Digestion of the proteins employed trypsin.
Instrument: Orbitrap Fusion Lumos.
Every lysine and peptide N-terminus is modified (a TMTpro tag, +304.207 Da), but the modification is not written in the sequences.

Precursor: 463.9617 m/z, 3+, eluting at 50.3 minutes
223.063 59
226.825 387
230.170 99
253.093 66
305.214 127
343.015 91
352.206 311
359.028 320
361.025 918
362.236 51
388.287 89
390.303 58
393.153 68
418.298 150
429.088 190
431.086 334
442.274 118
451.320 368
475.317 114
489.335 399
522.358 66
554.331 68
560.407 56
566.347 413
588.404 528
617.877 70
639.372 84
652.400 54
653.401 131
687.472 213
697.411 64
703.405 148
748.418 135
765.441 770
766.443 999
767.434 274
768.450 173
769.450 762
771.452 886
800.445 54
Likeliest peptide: LAVVHDK - high
Calculated monoisotopic mass: 1388.8637 Da | Precursor mass error: -0.3 ppm | Share of listed intensity explained: 28% | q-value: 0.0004 | Order taken from the database: none
Explained peaks:
  451.320 y1+
  566.347 y2+
  703.405 y3+
  352.206 y3++
  418.298 b1+
  489.335 b2+
  588.404 b3+
  687.472 b4+
  442.274 y5-H2O++
  390.303 a1+
  560.407 a3+
  305.214 intact tag